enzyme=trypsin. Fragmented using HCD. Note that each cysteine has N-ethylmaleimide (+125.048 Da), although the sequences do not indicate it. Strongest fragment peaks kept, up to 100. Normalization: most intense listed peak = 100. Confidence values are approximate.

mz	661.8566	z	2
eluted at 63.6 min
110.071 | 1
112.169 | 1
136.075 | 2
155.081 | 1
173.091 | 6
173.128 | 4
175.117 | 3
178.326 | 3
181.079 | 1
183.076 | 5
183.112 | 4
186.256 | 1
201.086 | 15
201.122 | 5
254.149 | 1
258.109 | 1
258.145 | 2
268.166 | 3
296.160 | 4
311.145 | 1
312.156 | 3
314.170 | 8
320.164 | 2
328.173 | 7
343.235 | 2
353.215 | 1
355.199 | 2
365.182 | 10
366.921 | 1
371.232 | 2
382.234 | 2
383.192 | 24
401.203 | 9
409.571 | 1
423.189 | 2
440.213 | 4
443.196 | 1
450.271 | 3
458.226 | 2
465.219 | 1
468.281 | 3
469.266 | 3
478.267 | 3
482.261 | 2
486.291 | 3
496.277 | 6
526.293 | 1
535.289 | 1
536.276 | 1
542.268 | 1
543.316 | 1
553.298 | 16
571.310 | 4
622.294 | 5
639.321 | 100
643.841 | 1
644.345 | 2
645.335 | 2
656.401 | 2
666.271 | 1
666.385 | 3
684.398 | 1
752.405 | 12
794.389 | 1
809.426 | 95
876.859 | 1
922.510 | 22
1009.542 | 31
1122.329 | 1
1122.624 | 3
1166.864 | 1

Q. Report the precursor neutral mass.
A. Neutral mass: 1321.699 Da; formula: (m/z − 1.00728) × 2.

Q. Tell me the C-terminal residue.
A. R, that is, arginine.

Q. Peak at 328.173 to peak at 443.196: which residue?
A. The observed gap, 115.023, agrees with the residue mass of aspartate (D), 115.027.

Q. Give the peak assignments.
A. 175.117 is y(1)+, 328.173 is y(2)+, 443.196 is y(3)+, 542.268 is y(4)+, 639.321 is y(5)+, 752.405 is y(6)+, 809.426 is y(7)+, 922.510 is y(8)+, 1009.542 is y(9)+, 1122.624 is y(10)+, 201.086 is b(2)+, 314.170 is b(3)+, 401.203 is b(4)+, 571.310 is b(6)+, 684.398 is b(7)+, 311.145 is y(2)-NH3+, 622.294 is y(5)-NH3+, 183.076 is b(2)-H2O+, 296.160 is b(3)-H2O+, 383.192 is b(4)-H2O+, 496.277 is b(5)-H2O+, 553.298 is b(6)-H2O+, 666.385 is b(7)-H2O+, 173.091 is a(2)+, 543.316 is a(6)+, 656.401 is a(7)+, 173.128 is int. LS-CO, 183.112 is int. LS-H2O, 201.122 is int. LS, 258.145 is int. SIG, 268.166 is int. GIP, 312.156 is int. PVD, 110.071 is immonium H

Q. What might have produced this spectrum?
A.
1. EALSIGIPVDH[+15.9949]R [strong]

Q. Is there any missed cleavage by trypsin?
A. Count: 0.

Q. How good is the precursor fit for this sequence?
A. The calculated m/z equals 661.8568; accordingly, the error equals -0.3 ppm.

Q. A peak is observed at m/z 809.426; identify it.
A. m/z 809.426, ion y(7)+, the last 7 residues (GIPVDHR), charge 1+.